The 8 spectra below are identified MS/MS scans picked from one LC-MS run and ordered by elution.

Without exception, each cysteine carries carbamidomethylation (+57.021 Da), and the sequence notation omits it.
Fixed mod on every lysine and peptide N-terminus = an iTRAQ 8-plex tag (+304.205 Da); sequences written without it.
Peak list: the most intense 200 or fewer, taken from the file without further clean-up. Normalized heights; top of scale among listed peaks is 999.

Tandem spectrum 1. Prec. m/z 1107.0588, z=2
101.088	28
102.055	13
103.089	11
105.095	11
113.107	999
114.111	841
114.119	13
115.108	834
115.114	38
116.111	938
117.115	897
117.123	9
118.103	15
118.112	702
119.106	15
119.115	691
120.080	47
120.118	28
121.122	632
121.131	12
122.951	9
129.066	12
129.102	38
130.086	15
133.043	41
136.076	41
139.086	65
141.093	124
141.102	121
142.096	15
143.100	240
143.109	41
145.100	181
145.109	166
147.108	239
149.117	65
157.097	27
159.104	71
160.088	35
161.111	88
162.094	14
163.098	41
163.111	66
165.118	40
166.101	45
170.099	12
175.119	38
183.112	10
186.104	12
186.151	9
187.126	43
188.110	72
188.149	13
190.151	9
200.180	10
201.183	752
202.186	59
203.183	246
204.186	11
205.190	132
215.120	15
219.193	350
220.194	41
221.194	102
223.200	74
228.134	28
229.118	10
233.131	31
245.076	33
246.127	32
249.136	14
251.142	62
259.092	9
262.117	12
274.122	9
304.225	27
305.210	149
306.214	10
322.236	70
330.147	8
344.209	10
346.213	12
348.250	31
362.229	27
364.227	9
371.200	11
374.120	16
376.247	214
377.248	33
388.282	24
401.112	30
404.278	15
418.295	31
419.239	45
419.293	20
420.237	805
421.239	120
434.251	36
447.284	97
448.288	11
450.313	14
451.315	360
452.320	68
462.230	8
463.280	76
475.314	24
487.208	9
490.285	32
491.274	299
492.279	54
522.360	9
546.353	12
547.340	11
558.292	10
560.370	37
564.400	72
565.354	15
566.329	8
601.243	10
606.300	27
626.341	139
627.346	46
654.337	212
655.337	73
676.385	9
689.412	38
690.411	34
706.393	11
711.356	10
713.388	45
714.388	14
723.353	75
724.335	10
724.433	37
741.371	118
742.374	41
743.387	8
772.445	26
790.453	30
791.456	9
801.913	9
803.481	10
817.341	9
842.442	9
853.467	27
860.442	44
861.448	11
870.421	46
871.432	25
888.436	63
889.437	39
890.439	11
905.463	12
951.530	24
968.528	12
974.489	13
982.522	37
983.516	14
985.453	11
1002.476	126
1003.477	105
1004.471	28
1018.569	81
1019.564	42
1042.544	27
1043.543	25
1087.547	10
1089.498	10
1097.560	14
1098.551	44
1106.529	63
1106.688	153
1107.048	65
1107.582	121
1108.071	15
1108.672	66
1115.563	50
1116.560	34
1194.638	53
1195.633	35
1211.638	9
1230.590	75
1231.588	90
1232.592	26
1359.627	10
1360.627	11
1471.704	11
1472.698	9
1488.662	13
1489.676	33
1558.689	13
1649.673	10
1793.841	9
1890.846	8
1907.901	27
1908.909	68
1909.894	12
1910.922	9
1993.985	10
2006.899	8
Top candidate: DAYSFNLDEECLK via the M+1 peak, 99%
Order taken from the database: none
Assigned peaks:
451.315  y1
564.400  y2
724.433  y3
853.467  y4
982.522  y5
1097.560  y6
420.237  b1
491.274  b2
654.337  b3
741.371  b4
888.436  b5
1002.476  b6
1115.563  b7
1230.590  b8
1359.627  b9
1488.662  b10
723.353  b4-18
870.421  b5-18
985.453  b6-17
1098.551  b7-17
463.280  a2
626.341  a3
860.442  a5
974.489  a6
374.120  int. DEE
462.230  int. SFNL
102.055  imm E
133.043  imm C(cam)
136.076  imm Y
305.210  whole tag
113.107  tag reporter
114.111  tag reporter
114.119  tag reporter
115.108  tag reporter
115.114  tag reporter
116.111  tag reporter
117.115  tag reporter
118.103  tag reporter
118.112  tag reporter
119.106  tag reporter
119.115  tag reporter
120.118  tag reporter
121.122  tag reporter
306.214  whole tag isotope
421.239  b1 isotope
452.320  y1 isotope
492.279  b2 isotope
627.346  a3 isotope
655.337  b3 isotope
742.374  b4 isotope
861.448  a5 isotope
871.432  b5-18 isotope
889.437  b5 isotope
890.439  b5 2nd isotope
1003.477  b6 isotope
1116.560  b7 isotope
1231.588  b8 isotope
1232.592  b8 2nd isotope
1360.627  b9 isotope
1489.676  b10 isotope

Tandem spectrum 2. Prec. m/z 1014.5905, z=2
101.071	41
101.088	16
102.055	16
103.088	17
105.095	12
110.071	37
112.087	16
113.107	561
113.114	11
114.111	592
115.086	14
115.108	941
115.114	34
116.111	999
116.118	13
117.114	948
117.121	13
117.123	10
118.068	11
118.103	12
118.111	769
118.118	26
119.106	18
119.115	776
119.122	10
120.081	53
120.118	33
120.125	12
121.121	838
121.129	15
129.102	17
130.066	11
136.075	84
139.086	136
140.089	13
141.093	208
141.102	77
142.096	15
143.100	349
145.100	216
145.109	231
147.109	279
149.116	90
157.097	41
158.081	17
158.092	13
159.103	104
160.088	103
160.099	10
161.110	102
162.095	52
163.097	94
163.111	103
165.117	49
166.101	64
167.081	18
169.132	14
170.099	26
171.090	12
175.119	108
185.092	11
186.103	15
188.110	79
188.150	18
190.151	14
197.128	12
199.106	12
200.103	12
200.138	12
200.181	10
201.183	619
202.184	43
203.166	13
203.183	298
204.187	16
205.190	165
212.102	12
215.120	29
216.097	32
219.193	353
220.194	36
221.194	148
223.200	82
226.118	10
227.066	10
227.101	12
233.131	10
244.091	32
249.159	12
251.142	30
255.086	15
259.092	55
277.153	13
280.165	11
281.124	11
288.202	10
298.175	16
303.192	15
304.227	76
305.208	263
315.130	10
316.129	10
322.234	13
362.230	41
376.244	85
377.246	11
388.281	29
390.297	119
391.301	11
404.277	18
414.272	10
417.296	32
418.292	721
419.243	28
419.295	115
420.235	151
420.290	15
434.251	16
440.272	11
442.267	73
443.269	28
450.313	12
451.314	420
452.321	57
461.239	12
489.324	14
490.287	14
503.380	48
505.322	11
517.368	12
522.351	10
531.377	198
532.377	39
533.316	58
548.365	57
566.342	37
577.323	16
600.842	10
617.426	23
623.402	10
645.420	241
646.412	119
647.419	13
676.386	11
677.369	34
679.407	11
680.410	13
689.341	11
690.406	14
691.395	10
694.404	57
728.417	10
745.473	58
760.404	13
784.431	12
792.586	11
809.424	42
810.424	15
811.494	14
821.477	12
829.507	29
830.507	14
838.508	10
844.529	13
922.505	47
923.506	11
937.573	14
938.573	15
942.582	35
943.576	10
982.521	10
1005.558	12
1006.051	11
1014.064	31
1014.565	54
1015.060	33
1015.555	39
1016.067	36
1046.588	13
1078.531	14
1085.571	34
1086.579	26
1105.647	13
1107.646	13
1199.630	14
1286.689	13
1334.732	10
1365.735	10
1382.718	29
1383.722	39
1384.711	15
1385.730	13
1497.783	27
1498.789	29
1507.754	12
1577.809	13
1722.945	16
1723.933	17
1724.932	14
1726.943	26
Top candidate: LINPSIYLDQDK via the M+1 peak, 99%
Order taken from the database: P4-S5
Assigned peaks:
451.314  y1
566.342  y2
694.404  y3
809.424  y4
922.505  y5
1085.571  y6
418.292  b1
531.377  b2
645.420  b3
829.507  b5
942.582  b6
1105.647  b7
676.386  y3-18
677.369  y3-17
811.494  b5-18
390.297  a1
503.380  a2
617.426  a3
1005.558  precursor-17(2+)
280.165  int. PSI-18
298.175  int. PSI
461.239  int. PSIY
689.341  int. PSIYLD
101.071  imm Q
136.075  imm Y
305.208  whole tag
113.107  tag reporter
113.114  tag reporter
114.111  tag reporter
115.108  tag reporter
115.114  tag reporter
116.111  tag reporter
116.118  tag reporter
117.114  tag reporter
117.121  tag reporter
118.103  tag reporter
118.111  tag reporter
118.118  tag reporter
119.106  tag reporter
119.115  tag reporter
119.122  tag reporter
120.118  tag reporter
121.121  tag reporter
391.301  a1 isotope
419.295  b1 isotope
452.321  y1 isotope
532.377  b2 isotope
810.424  y4 isotope
830.507  b5 isotope
923.506  y5 isotope
1006.051  precursor-17(2+) isotope
1086.579  y6 isotope

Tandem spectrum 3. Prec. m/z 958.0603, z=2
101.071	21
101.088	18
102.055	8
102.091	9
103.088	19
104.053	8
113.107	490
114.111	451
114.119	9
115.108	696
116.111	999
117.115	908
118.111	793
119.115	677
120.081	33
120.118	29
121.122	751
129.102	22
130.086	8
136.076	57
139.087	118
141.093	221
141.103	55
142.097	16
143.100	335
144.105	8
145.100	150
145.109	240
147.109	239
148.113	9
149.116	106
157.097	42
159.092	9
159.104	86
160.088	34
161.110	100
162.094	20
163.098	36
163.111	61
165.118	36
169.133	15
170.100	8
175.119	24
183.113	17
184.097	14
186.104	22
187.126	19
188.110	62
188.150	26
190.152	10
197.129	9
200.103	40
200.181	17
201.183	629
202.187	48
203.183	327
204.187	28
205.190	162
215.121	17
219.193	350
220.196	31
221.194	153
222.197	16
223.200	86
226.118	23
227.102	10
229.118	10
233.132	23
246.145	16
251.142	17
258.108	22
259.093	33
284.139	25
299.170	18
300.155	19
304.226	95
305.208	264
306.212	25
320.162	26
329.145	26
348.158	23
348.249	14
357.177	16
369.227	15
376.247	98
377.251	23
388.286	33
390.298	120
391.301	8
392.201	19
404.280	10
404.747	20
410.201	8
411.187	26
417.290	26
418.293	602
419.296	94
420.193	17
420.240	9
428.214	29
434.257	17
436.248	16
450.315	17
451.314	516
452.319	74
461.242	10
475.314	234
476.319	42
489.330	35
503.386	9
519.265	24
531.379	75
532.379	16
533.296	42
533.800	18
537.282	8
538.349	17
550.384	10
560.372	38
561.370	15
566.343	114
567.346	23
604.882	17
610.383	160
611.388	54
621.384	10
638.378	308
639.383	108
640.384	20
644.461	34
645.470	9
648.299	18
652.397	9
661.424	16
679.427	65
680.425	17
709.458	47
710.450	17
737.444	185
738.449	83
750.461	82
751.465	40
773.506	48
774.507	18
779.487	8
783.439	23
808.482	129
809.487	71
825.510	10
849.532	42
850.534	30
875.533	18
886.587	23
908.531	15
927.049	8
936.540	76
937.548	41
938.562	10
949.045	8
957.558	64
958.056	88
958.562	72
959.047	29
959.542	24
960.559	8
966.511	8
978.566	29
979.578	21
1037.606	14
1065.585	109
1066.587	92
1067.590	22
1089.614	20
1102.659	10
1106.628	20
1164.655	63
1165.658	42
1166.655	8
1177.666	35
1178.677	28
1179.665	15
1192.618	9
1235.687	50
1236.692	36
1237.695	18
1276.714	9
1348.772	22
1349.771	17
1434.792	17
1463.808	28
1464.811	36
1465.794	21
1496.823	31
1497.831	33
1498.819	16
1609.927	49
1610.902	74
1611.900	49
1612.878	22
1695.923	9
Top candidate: LGYVAQEVALDK via the M+1 peak, 99%
Order taken from the database: none
Assigned peaks:
451.314  y1
566.343  y2
679.427  y3
750.461  y4
849.532  y5
978.566  y6
1106.628  y7
1177.666  y8
1276.714  y9
1496.823  y11
418.293  b1
475.314  b2
638.378  b3
737.444  b4
808.482  b5
936.540  b6
1065.585  b7
1164.655  b8
1235.687  b9
1348.772  b10
1463.808  b11
661.424  y3-18
960.559  y6-18
1089.614  y7-17
390.298  a1
610.383  a3
949.045  precursor-17(2+)
957.558  precursor(2+)
299.170  int. VAQ
300.155  int. EVA
329.145  int. AQE
357.177  int. QEV
428.214  int. VAQE
101.071  imm Q
102.055  imm E
136.076  imm Y
305.208  whole tag
113.107  tag reporter
114.111  tag reporter
114.119  tag reporter
115.108  tag reporter
116.111  tag reporter
117.115  tag reporter
118.111  tag reporter
119.115  tag reporter
120.118  tag reporter
121.122  tag reporter
306.212  whole tag isotope
391.301  a1 isotope
419.296  b1 isotope
452.319  y1 isotope
476.319  b2 isotope
567.346  y2 isotope
611.388  a3 isotope
639.383  b3 isotope
640.384  b3 2nd isotope
680.425  y3 isotope
738.449  b4 isotope
751.465  y4 isotope
809.487  b5 isotope
850.534  y5 isotope
937.548  b6 isotope
958.056  precursor(2+) isotope
958.562  precursor(2+) 2nd isotope
979.578  y6 isotope
1066.587  b7 isotope
1067.590  b7 2nd isotope
1165.658  b8 isotope
1166.655  b8 2nd isotope
1178.677  y8 isotope
1236.692  b9 isotope
1237.695  b9 2nd isotope
1349.771  b10 isotope
1464.811  b11 isotope
1497.831  y11 isotope

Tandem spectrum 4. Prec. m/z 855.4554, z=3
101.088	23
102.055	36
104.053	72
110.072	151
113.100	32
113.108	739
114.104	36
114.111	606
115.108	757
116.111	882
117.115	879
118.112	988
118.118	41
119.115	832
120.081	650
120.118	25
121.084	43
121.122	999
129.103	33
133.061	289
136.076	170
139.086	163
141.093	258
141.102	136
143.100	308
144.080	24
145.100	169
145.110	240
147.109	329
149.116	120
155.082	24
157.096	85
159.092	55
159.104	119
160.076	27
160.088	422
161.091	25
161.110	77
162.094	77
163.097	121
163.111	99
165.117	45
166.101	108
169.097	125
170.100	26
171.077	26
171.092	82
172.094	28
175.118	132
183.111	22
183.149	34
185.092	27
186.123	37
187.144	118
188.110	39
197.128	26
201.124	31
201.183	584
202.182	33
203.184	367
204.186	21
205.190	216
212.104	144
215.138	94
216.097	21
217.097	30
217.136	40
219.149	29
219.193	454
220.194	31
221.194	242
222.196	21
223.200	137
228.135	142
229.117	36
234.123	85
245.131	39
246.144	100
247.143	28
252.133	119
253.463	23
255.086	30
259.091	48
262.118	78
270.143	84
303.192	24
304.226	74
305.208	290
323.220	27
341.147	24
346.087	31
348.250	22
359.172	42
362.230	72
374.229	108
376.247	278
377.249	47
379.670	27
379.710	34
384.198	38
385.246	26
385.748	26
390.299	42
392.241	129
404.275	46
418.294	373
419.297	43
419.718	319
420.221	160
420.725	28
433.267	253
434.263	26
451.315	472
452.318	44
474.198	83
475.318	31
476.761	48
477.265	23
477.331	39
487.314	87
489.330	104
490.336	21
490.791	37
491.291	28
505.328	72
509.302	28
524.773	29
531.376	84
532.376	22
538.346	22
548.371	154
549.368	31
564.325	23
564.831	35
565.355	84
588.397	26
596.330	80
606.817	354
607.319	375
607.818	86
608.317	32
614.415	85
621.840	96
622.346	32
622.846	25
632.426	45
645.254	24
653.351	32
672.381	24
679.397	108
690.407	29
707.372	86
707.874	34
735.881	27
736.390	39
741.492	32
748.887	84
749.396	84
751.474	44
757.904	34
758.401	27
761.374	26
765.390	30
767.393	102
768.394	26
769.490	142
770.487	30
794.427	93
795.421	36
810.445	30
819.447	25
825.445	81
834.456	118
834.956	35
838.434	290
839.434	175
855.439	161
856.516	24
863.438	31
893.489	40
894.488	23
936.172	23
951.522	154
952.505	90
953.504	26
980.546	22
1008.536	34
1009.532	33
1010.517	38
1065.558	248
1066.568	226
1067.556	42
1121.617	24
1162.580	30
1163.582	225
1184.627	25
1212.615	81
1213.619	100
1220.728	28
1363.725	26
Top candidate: QYGNAINFVMLNVDNNK via the M+2 peak, 85%; or QYGNAINFVMLN(+0.98)VDNNK via the M+1 peak, 10%
Deamidation and a 13C precursor both add about 1 Da.
Order taken from the database: V9-N12
Assigned peaks for the first candidate:
451.315  y1
565.355  y2
679.397  y3
794.427  y4
893.489  y5
749.396  y10(2+)
433.267  b1
596.330  b2
653.351  b3
767.393  b4
838.434  b5
951.522  b6
1065.558  b7
1212.615  b8
1184.627  a8
104.053  imm M
136.076  imm Y
305.208  whole tag
113.108  tag reporter
114.104  tag reporter
114.111  tag reporter
115.108  tag reporter
116.111  tag reporter
117.115  tag reporter
118.112  tag reporter
118.118  tag reporter
119.115  tag reporter
120.118  tag reporter
121.122  tag reporter
452.318  y1 isotope
768.394  b4 isotope
839.434  b5 isotope
894.488  y5 isotope
1066.568  b7 isotope
1213.619  b8 isotope

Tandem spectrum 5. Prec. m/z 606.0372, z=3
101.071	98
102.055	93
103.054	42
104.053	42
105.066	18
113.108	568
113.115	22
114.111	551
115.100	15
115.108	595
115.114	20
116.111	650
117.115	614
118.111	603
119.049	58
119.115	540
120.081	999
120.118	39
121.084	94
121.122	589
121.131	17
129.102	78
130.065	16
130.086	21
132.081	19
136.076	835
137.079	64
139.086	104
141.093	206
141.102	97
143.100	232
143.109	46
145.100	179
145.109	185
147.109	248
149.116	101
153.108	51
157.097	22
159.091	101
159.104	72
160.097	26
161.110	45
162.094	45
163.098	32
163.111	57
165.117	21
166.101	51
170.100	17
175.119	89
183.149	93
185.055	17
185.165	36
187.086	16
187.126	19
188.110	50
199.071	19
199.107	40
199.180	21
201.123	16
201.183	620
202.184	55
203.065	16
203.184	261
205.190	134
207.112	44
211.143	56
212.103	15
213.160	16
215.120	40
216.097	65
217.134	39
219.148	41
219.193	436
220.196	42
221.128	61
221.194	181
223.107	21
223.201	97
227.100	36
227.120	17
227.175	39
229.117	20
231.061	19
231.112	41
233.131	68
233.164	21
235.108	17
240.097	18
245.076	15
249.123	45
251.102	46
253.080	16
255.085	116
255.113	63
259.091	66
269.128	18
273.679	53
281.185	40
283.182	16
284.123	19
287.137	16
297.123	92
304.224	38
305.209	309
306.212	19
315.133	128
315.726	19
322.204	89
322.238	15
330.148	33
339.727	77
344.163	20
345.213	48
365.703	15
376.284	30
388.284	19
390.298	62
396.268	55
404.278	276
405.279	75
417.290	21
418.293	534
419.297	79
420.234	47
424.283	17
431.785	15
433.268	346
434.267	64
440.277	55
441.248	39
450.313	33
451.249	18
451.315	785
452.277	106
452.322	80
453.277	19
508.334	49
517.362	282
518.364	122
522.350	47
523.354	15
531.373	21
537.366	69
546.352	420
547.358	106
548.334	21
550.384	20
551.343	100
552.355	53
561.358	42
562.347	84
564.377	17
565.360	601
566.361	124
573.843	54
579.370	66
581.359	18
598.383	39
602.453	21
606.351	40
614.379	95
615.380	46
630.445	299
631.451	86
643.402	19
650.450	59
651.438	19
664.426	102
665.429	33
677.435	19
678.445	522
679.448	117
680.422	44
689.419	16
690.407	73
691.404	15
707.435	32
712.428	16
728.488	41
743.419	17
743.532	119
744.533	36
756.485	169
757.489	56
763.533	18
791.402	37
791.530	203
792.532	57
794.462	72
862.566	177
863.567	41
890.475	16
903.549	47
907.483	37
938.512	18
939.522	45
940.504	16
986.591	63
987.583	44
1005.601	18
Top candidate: QLPIFTFVNK via the M+1 peak, 99%
Order taken from the database: T6-F7
Assigned peaks:
451.315  y1
565.360  y2
283.182  y2(2+)
664.426  y3
433.268  b1
546.352  b2
643.402  b3
756.485  b4
903.549  b5
548.334  y2-17
794.462  y4-17
986.591  b6-18
728.488  a4
101.071  imm Q
305.209  whole tag
113.108  tag reporter
113.115  tag reporter
114.111  tag reporter
115.108  tag reporter
115.114  tag reporter
116.111  tag reporter
117.115  tag reporter
118.111  tag reporter
119.115  tag reporter
120.118  tag reporter
121.122  tag reporter
306.212  whole tag isotope
434.267  b1 isotope
452.322  y1 isotope
547.358  b2 isotope
566.361  y2 isotope
665.429  y3 isotope
757.489  b4 isotope

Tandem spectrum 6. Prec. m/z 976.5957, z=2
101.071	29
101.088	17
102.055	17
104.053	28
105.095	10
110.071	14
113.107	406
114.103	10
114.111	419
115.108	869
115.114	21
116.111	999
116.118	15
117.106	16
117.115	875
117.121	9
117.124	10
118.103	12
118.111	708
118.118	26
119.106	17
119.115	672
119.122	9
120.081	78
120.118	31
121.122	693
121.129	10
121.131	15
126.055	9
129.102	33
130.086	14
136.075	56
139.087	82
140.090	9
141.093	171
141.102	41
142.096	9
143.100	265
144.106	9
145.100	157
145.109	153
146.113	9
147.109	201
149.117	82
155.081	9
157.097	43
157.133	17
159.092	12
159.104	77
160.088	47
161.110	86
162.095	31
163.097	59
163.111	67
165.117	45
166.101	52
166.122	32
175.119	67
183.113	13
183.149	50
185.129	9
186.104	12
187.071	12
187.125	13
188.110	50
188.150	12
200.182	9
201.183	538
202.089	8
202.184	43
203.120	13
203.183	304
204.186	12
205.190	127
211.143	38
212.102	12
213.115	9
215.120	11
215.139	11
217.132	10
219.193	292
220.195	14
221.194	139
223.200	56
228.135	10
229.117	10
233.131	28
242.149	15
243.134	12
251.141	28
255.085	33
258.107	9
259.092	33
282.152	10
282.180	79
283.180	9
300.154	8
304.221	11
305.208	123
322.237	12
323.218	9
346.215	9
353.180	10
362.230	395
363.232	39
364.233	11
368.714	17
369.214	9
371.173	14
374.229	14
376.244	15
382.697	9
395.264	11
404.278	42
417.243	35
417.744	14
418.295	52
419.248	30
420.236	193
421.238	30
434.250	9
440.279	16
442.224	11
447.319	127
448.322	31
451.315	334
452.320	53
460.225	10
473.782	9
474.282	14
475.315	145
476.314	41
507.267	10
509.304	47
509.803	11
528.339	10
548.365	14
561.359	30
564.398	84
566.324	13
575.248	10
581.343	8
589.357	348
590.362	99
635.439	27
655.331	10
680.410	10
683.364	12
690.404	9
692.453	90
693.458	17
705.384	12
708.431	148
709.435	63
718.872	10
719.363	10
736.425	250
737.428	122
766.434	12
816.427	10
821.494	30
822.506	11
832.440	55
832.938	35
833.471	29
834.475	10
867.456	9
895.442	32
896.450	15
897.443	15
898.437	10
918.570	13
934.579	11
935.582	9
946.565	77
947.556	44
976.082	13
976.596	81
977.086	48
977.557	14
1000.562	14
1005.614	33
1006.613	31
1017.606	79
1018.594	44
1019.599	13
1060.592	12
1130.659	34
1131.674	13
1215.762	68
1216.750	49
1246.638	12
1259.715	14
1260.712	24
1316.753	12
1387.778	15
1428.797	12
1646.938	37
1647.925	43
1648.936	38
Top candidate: GINFPIALEGALK via the M+1 peak, 99%
Order taken from the database: none
Assigned peaks:
451.315  y1
564.398  y2
635.439  y3
692.453  y4
821.494  y5
934.579  y6
1005.614  y7
1215.762  y9
362.230  b1
475.315  b2
589.357  b3
736.425  b4
833.471  b5
946.565  b6
1017.606  b7
1130.659  b8
1259.715  b9
1316.753  b10
1387.778  b11
1000.562  b7-17
447.319  a2
561.359  a3
708.431  a4
918.570  a6
976.082  precursor(2+)
242.149  int. GAL
258.107  int. EGA
282.180  int. PIA
300.154  int. LEG
395.264  int. PIAL
102.055  imm E
305.208  whole tag
113.107  tag reporter
114.103  tag reporter
114.111  tag reporter
115.108  tag reporter
115.114  tag reporter
116.111  tag reporter
116.118  tag reporter
117.106  tag reporter
117.115  tag reporter
117.121  tag reporter
118.103  tag reporter
118.111  tag reporter
118.118  tag reporter
119.106  tag reporter
119.115  tag reporter
119.122  tag reporter
120.118  tag reporter
121.122  tag reporter
283.180  int. PIA isotope
363.232  b1 isotope
364.233  b1 2nd isotope
448.322  a2 isotope
452.320  y1 isotope
590.362  b3 isotope
693.458  y4 isotope
709.435  a4 isotope
737.428  b4 isotope
834.475  b5 isotope
935.582  y6 isotope
1006.613  y7 isotope
1260.712  b9 isotope

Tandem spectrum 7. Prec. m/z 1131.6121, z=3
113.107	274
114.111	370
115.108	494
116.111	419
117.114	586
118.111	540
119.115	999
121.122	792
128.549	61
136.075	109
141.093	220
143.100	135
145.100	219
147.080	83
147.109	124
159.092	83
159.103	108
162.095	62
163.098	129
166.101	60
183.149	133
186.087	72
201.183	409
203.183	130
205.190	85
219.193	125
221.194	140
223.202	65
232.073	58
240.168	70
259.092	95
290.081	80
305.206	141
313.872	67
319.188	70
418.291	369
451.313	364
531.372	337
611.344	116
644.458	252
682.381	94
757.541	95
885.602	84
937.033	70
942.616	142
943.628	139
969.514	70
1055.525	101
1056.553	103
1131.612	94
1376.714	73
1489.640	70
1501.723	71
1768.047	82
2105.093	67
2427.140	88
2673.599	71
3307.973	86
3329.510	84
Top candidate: ILILGAGPIVIGQACEFDYSGTQACK via the M+3 peak, 90%
Order taken from the database: G5-A6, P8-Y19, S20-Q23
Assigned peaks:
451.313  y1
611.344  y2
682.381  y3
1055.525  y7
418.291  b1
531.372  b2
644.458  b3
757.541  b4
885.602  b6
942.616  b7
186.087  int. GAG
136.075  imm Y
113.107  tag reporter
114.111  tag reporter
115.108  tag reporter
116.111  tag reporter
117.114  tag reporter
118.111  tag reporter
119.115  tag reporter
121.122  tag reporter

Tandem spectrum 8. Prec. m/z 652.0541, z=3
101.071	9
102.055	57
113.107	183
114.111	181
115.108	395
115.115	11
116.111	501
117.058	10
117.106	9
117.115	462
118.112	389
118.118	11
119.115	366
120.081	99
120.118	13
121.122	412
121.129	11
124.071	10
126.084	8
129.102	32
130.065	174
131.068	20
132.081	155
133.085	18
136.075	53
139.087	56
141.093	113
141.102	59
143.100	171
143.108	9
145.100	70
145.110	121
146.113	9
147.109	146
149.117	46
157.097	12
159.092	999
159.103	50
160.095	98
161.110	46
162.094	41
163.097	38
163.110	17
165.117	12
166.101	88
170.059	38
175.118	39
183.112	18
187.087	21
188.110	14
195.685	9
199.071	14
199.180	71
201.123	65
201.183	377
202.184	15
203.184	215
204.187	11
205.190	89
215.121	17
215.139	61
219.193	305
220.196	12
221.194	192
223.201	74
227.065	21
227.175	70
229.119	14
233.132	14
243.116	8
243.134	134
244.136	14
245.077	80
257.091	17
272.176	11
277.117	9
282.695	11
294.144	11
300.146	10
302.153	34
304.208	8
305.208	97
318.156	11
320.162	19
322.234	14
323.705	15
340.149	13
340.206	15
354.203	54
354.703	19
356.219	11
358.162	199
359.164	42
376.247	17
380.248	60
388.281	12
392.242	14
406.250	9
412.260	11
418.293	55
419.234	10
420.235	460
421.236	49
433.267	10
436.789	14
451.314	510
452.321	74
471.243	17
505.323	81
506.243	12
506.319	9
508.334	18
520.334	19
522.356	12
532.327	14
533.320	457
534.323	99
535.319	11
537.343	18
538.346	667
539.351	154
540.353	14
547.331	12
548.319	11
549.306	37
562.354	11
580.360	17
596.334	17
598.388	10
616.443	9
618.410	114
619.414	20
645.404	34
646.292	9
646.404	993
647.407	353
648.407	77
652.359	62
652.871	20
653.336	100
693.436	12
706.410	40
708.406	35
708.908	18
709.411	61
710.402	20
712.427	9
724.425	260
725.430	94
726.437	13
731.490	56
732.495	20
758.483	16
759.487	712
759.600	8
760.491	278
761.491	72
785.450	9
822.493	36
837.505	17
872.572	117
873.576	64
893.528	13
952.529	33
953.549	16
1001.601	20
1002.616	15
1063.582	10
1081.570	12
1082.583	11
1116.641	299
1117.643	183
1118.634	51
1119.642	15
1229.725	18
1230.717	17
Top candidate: DLLIIEDLWSK via the M+1 peak, 99%
Order taken from the database: none
Assigned peaks:
451.314  y1
538.346  y2
724.425  y3
837.505  y4
952.529  y5
1081.570  y6
420.235  b1
533.320  b2
646.404  b3
759.487  b4
872.572  b5
1001.601  b6
1116.641  b7
1229.725  b8
520.334  y2-18
706.410  y3-18
354.203  y3-17(2+)
1063.582  y6-18
392.242  a1
505.323  a2
618.410  a3
731.490  a4
199.180  int. LL-28
201.123  int. DL-28
215.139  int. IE-28
227.065  int. ED-18
227.175  int. LL
229.119  int. DL
243.134  int. IE
245.077  int. ED
471.243  int. IIED
102.055  imm E
159.092  imm W
305.208  whole tag
113.107  tag reporter
114.111  tag reporter
115.108  tag reporter
115.115  tag reporter
116.111  tag reporter
117.106  tag reporter
117.115  tag reporter
118.112  tag reporter
118.118  tag reporter
119.115  tag reporter
120.118  tag reporter
121.122  tag reporter
160.095  imm W isotope
244.136  int. IE isotope
354.703  y3-17(2+) isotope
421.236  b1 isotope
452.321  y1 isotope
534.323  b2 isotope
539.351  y2 isotope
540.353  y2 2nd isotope
619.414  a3 isotope
647.407  b3 isotope
648.407  b3 2nd isotope
725.430  y3 isotope
726.437  y3 2nd isotope
732.495  a4 isotope
760.491  b4 isotope
761.491  b4 2nd isotope
873.576  b5 isotope
1117.643  b7 isotope

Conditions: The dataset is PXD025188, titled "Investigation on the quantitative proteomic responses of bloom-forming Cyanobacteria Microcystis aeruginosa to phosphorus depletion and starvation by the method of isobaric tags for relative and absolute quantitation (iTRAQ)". organism=Microcystis aeruginosa. Cells ground in liquid nitrogen, TCA/acetone precipitation, SDT lysis, FASP trypsin digestion, 8-plex iTRAQ labelling, pooled, SCX fractionation into 15 fractions, C18 nanoLC-MS/MS (60 min) on Q Exactive, positive mode, top-10 HCD. Sample details: strain: FACHB-905; material: cells; medium: BG-11 with varied phosphorus; time: 7 days; mixed conditions: phosphorus 5.4 mg/L (2 replicates), 0.054 mg/L (3 replicates), 0 mg/L (3 replicates); fraction: SCX fraction 5. Protein digestion was performed with trypsin. Instrument: Q Exactive HF, HCD.